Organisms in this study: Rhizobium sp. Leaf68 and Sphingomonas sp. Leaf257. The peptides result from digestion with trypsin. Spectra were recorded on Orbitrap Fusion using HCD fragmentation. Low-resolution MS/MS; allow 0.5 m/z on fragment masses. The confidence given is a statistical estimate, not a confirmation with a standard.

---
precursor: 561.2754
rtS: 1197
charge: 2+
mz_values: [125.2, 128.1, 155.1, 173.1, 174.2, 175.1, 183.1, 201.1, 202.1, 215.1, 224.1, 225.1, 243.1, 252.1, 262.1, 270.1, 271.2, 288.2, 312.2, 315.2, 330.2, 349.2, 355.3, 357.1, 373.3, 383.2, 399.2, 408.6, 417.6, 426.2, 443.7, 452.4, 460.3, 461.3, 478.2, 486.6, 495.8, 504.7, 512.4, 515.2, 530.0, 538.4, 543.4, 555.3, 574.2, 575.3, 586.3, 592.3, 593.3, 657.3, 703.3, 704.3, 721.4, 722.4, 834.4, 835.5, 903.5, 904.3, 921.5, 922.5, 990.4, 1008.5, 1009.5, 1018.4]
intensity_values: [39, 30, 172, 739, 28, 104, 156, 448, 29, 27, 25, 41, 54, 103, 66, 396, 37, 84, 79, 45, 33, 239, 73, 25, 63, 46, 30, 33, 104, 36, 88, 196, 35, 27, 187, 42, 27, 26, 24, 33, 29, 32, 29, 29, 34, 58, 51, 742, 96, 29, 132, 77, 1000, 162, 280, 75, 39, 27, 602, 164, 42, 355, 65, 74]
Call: LSSLENESSR
Estimated probability: 0.99
Lower-ranked matches: none found
Modified residues: none
Explained intensity: 82%
Bond coverage: 9 of 9
Precursor neutral mass: 1120.536 Da
Order not fixed by the main ion series: none
What each peak is: 175.1: y1, 262.1: y2, 349.2: y3, 478.2: y4, 592.3: y5, 721.4: y6, 834.4: y7, 417.6: y7++, 921.5: y8, 1008.5: y9, 504.7: y9++, 201.1: b2, 288.2: b3, 460.3: y4-H2O, 574.2: y5-H2O, 575.3: y5-NH3, 703.3: y6-H2O, 903.5: y8-H2O, 452.4: y8-H2O++, 990.4: y9-H2O, 183.1: b2-H2O, 270.1: b3-H2O, 383.2: b4-H2O, 512.4: b5-H2O, 173.1: a2, 373.3: a4, 593.3: y5 13C, 722.4: y6 13C, 835.5: y7 13C, 922.5: y8 13C, 1009.5: y9 13C